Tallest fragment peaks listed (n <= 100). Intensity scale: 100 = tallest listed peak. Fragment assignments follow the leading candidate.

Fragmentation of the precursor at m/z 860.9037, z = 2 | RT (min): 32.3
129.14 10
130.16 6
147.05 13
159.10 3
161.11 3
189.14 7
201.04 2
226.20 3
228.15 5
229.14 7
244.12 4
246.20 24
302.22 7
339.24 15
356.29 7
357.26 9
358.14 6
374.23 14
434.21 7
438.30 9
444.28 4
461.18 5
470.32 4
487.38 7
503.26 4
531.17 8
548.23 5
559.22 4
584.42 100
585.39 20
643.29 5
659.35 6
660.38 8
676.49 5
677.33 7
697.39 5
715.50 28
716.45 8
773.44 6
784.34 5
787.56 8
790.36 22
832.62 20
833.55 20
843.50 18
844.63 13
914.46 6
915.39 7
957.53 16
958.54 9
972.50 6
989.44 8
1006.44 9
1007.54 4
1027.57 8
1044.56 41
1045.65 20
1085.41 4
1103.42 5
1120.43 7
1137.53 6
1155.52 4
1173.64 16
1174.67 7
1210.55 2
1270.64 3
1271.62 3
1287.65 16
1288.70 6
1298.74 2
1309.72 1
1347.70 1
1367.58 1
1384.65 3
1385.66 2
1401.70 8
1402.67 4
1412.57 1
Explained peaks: y1 = 147.05; y2 = 246.20; y3 = 374.23; y4 = 487.38; y5 = 584.42; y6 = 715.50; y7 = 843.50; y8 = 957.53; y9 = 1044.56; y10 = 1173.64; y11 = 1287.65; y12 = 1401.70; b2 = 189.14; b4 = 434.21; b5 = 548.23; b6 = 677.33; b9 = 1006.44; b10 = 1137.53; b12 = 1347.70; y1-H2O = 129.14; y2-H2O = 228.15; y2-NH3 = 229.14; y3-H2O = 356.29; y3-NH3 = 357.26; y4-NH3 = 470.32; y6-H2O = 697.39; y9-NH3 = 1027.57; y10-H2O = 1155.52; y11-NH3 = 1270.64; y12-NH3 = 1384.65; b3-H2O = 302.22; b5-NH3 = 531.17; b6-H2O = 659.35; b6-NH3 = 660.38; b9-NH3 = 989.44; b10-NH3 = 1120.43; a2 = 161.11; y5 M+1 = 585.39; y6 M+1 = 716.45; y8 M+1 = 958.54; b9 M+1 = 1007.54; y9 M+1 = 1045.65; y10 M+1 = 1174.67; y11-NH3 M+1 = 1271.62; y11 M+1 = 1288.70; y12-NH3 M+1 = 1385.66; y12 M+1 = 1402.67
Rank 1: TSMNNESNQMPLQVK
Match probability: 99%
Mods: none
Chemical formula: C69H117N21O26S2
Monoisotopic mass: 1719.7920 Da
Mass error: +0.5 ppm
Protein match: Retroelement silencing factor 1 (Resf1, Q5DTW7)
Residues whose order the peaks leave open: T1-S2

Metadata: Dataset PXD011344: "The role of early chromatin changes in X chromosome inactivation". Species sampled: Mus musculus. Conditions of this sample: strain: TX1072 female embryonic stem cell line or derived clone; material: embryonic stem cell nuclear extract; extract: anti-FLAG immunoprecipitation, on-bead digest. Peptides were produced with trypsin as the protease. The spectra come from Orbitrap Fusion, and fragmentation was by HCD. Fragment m/z values are accurate only to about 0.5.